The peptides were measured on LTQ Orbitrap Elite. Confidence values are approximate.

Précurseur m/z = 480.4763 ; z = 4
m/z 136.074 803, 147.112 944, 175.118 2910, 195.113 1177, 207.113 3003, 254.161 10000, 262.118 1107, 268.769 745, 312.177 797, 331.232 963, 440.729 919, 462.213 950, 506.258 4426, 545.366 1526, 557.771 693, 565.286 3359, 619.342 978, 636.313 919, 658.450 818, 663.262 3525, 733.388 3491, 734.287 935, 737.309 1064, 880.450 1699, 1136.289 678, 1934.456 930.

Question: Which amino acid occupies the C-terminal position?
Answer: That is arginine (R).

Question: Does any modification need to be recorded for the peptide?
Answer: Yes, the following: phosphorylation on S3.

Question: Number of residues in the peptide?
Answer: The peptide has 16 residues.

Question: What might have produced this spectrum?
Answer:
#1 RPS[+79.9663]QNAASFFNLGHHR, 99%

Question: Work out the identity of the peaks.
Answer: {"y1": 175.118, "y2": 312.177, "y4": 506.258, "y5": 619.342, "y6": 733.388, "y7": 880.450, "y7²⁺": 440.729, "b2": 254.161, "b5": 663.262, "b5-H3PO4": 565.286, "b6-H3PO4": 636.313, "internal-FN": 262.118}

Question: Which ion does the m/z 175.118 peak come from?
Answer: m/z 175.118, ion y1, the last residue (R), charge 1+.

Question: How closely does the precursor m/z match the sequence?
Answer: Calc. m/z 480.4760, error +0.7 ppm.